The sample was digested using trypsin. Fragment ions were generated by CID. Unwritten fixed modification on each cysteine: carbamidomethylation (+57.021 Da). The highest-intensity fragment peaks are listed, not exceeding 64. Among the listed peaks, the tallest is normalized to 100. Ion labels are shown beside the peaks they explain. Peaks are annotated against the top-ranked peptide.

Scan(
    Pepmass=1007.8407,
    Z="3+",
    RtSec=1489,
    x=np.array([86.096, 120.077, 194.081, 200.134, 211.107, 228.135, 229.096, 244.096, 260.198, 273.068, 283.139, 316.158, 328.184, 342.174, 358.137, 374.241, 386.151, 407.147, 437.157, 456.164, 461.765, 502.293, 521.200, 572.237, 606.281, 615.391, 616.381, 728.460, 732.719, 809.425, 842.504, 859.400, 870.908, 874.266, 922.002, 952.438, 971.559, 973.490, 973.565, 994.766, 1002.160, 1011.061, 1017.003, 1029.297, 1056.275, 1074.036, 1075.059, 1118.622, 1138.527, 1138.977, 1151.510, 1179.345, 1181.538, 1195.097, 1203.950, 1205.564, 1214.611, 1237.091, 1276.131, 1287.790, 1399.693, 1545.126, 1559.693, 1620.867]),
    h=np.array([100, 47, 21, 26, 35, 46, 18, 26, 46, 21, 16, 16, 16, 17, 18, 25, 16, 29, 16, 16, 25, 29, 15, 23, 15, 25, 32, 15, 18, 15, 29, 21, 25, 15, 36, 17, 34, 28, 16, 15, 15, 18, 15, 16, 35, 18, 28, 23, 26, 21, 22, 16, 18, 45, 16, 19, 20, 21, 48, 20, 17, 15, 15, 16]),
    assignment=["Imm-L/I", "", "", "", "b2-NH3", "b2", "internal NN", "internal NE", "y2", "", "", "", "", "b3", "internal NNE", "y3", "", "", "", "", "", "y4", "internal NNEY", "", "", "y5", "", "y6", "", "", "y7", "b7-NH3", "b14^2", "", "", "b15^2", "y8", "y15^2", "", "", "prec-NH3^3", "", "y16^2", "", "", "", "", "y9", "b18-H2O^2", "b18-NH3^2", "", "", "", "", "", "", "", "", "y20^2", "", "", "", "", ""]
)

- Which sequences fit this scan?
  LNNEYLELSYKEDEYFENIIQNLK (0.99)

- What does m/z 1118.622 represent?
  m/z: 1118.622 | Ion: y9 | Description: the last 9 residues (FENIIQNLK), charge 1+

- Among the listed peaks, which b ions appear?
  b2, b3, b14 and b15.